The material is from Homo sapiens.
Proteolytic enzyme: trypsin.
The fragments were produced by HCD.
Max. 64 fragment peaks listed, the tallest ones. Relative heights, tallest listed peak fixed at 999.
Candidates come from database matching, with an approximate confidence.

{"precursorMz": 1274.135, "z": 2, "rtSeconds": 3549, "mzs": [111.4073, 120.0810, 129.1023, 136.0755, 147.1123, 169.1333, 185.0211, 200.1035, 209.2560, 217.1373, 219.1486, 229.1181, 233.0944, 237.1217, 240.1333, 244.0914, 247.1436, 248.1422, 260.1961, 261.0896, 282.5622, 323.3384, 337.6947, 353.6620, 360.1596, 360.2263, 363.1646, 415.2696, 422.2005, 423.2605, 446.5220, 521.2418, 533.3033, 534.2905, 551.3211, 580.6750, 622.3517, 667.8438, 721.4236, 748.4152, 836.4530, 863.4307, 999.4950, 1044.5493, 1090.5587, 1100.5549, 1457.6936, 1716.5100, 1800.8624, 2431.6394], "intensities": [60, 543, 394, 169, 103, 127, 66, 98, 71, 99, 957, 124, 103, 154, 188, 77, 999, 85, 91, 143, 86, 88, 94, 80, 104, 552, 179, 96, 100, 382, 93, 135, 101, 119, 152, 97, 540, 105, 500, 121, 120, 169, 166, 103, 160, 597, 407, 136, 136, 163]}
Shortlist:
* VFLMEKDQVEEVTYDVAQYIK (0.99)
Intensity explained: 78%
Cleavages seen: 14 of 20
Source protein: Ras association domain-containing protein 2 (RASSF2, P50749)
Species: Homo sapiens
Fragment assignments: {"b2": 247.14, "a2": 219.15, "y9": 1100.55, "b3": 360.23, "imm(F)": 120.08, "y5": 622.35, "y6": 721.42, "y12": 1457.69, "y1-H2O": 129.10, "y3": 423.26, "int(AQY)": 363.16, "imm(Y)": 136.08, "b7": 863.43, "y8": 999.50, "b9": 1090.56, "y4": 551.32, "int(ME)": 261.09, "int(FLME)": 521.24, "int(VE)": 229.12, "b6": 748.42, "y7": 836.45, "y4-NH3": 534.29, "y1": 147.11, "int(ME-CO)": 233.09, "y4-H2O": 533.30, "int(AQ)": 200.10, "y2": 260.20, "int(DQ)": 244.09}